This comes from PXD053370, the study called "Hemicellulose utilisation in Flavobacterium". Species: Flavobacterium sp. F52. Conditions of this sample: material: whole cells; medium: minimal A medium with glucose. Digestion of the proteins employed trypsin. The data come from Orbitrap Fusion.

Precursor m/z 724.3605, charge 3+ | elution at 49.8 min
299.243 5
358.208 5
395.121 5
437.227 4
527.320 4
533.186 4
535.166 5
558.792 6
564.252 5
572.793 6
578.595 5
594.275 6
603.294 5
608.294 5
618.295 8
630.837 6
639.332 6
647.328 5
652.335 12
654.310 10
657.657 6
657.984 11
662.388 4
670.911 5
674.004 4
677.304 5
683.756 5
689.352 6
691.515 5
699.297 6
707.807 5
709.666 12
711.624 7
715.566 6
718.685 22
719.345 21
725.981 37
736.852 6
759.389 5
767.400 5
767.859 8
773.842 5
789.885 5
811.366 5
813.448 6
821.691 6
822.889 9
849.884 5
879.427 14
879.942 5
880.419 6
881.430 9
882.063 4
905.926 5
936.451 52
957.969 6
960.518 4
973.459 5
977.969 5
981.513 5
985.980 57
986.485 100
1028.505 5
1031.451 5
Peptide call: TVVNLTQHSYFNLSGDFTK, highly likely
PTMs: none
Calculated mass: 2170.0695 Da
Mass error: -4.5 ppm
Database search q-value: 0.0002
Order not shown by the fragments: T1-V2, T6-Y10, S14-K19
What each peak is:
299.243 5 none
358.208 5 none
395.121 5 none
437.227 4 none
527.320 4 b(5)
533.186 4 none
535.166 5 none
558.792 6 none
564.252 5 none
572.793 6 none
578.595 5 none
594.275 6 none
603.294 5 none
608.294 5 none
618.295 8 none
630.837 6 none
639.332 6 none
647.328 5 none
652.335 12 none
654.310 10 y(6)
657.657 6 y(17)(3+)
657.984 11 none
662.388 4 none
670.911 5 none
674.004 4 none
677.304 5 none
683.756 5 none
689.352 6 none
691.515 5 none
699.297 6 none
707.807 5 none
709.666 12 none
711.624 7 none
715.566 6 none
718.685 22 p-NH3(3+)
719.345 21 none
725.981 37 none
736.852 6 none
759.389 5 b(13)(2+)
767.400 5 y(7)
767.859 8 none
773.842 5 none
789.885 5 none
811.366 5 none
813.448 6 none
821.691 6 none
822.889 9 y(14)(2+)
849.884 5 none
879.427 14 y(15)(2+)
879.942 5 b(16)-H2O(2+)
880.419 6 b(16)-NH3(2+)
881.430 9 y(8)
882.063 4 none
905.926 5 none
936.451 52 y(16)(2+)
957.969 6 none
960.518 4 none
973.459 5 none
977.969 5 none
981.513 5 none
985.980 57 y(17)(2+)
986.485 100 y(17)(2+) 13C
1028.505 5 y(9)
1031.451 5 none